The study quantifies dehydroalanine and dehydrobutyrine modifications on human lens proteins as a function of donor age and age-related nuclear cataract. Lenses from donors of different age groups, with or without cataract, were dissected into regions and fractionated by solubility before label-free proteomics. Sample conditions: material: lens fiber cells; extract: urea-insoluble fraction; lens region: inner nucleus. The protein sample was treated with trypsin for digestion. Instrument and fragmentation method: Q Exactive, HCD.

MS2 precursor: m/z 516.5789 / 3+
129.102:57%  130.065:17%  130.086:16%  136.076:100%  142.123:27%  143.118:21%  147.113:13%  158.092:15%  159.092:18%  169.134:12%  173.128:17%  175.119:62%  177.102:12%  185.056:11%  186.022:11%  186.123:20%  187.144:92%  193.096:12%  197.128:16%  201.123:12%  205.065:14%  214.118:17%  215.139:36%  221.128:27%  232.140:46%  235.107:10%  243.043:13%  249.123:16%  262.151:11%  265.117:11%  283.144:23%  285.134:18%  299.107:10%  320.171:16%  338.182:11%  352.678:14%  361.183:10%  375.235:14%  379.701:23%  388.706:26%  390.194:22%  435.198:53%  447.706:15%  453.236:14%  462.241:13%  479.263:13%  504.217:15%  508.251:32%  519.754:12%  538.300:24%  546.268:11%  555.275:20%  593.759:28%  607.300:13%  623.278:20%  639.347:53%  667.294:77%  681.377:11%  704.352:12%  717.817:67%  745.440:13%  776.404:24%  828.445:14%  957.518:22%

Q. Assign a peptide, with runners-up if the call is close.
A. {"ITFYEDRDFQ[Deamidated]GR": "confident"}

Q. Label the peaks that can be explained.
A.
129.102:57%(?)  130.065:17%(?)  130.086:16%(?)  136.076:100%(Imm-Y)  142.123:27%(?)  143.118:21%(?)  147.113:13%(?)  158.092:15%(y1-NH3)  159.092:18%(?)  169.134:12%(?)  173.128:17%(?)  175.119:62%(y1)  177.102:12%(?)  185.056:11%(?)  186.022:11%(?)  186.123:20%(?)  187.144:92%(a2)  193.096:12%(?)  197.128:16%(b2-H2O)  201.123:12%(?)  205.065:14%(?)  214.118:17%(?)  215.139:36%(b2)  221.128:27%(int(TF-CO))  232.140:46%(y2)  235.107:10%(?)  243.043:13%(?)  249.123:16%(int(TF))  262.151:11%(?)  265.117:11%(?)  283.144:23%(?)  285.134:18%(?)  299.107:10%(?)  320.171:16%(?)  338.182:11%(?)  352.678:14%(?)  361.183:10%(y3)  375.235:14%(?)  379.701:23%(?)  388.706:26%(?)  390.194:22%(y6²⁺)  435.198:53%(?)  447.706:15%(y7²⁺)  453.236:14%(?)  462.241:13%(?)  479.263:13%(?)  504.217:15%(?)  508.251:32%(y4)  519.754:12%(?)  538.300:24%(?)  546.268:11%(?)  555.275:20%(?)  593.759:28%(y9²⁺)  607.300:13%(?)  623.278:20%(y5)  639.347:53%(?)  667.294:77%(y10²⁺)  681.377:11%(?)  704.352:12%(?)  717.817:67%(y11²⁺)  745.440:13%(?)  776.404:24%(?)  828.445:14%(?)  957.518:22%(?)